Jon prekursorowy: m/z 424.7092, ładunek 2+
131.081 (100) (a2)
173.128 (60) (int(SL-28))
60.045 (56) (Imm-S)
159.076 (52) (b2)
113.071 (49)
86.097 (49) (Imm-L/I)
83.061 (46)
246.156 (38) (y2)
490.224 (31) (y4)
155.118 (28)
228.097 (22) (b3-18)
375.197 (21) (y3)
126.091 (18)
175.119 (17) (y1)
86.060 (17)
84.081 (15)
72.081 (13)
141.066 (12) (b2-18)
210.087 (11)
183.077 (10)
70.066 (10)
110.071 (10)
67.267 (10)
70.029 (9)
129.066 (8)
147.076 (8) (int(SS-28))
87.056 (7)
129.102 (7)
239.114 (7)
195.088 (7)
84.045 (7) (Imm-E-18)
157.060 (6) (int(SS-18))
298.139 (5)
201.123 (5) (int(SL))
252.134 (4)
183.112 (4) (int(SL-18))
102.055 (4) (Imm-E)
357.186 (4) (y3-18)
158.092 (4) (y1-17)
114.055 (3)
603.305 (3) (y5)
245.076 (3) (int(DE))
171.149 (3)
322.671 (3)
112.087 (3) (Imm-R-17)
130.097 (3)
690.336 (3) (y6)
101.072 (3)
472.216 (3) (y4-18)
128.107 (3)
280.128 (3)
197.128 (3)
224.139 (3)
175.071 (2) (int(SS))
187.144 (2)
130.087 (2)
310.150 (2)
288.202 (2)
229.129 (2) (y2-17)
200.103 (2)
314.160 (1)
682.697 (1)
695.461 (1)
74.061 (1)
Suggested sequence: ASSLDEAR
Probability correct: 0.99
Mods: none | Precursor error: +0.3 ppm | Intensity explained: 61% | Protein's organism: Priestia megaterium | Neutral mass: 847.404 Da

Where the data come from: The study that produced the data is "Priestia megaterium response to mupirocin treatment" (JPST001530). Sample from Priestia megaterium NBRC 15308 = ATCC 14581. Recorded for this sample: strain: NBRC 15308 (ATCC 14581). Cleaved with trypsin. MS used: Q Exactive.